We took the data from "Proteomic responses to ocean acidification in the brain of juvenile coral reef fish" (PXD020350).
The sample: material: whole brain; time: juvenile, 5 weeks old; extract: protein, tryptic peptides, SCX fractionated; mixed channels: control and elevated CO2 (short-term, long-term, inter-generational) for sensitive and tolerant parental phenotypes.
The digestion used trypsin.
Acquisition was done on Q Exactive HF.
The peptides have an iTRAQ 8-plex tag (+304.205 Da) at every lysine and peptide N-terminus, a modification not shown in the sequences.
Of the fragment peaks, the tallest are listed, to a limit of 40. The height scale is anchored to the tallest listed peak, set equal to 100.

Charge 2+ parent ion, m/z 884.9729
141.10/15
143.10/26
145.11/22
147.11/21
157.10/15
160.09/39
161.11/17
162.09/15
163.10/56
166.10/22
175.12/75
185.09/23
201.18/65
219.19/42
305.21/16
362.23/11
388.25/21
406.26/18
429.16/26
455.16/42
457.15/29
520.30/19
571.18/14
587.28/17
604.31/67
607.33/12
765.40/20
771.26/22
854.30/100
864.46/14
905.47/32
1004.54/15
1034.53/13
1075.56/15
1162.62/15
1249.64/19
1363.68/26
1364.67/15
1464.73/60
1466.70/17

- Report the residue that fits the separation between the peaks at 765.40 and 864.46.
  Gap: 99.06 | Match: valine (V) | Residue mass: 99.07

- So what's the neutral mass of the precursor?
  The m/z less the proton mass (1.00728), all multiplied by 2, is 1767.931 Da.

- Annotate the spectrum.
  175.12 [y1 +R], 604.31 [y6], 905.47 [y9 +STI], 1004.54 [y10 +V], 1075.56 [y11 +A], 1162.62 [y12 +S], 1249.64 [y13 +S], 1363.68 [y14 +N], 406.26 [b1 +T], 520.30 [b2 +N], 607.33 [b3 +S], 765.40 [b5 +SA], 864.46 [b6 +V], 587.28 [y6-NH3], 1034.53 [b8-H2O]

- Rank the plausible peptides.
    TNSSAVSTIPSASSR, 99%

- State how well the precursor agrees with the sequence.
  Theory gives m/z 884.9708; the error is then +2.4 ppm.

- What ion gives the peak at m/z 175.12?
  It is y1 at m/z 175.12: the last residue (R), charge 1+.

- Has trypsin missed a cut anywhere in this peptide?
  No.

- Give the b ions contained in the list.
  b1, b2, b3, b5 and b6.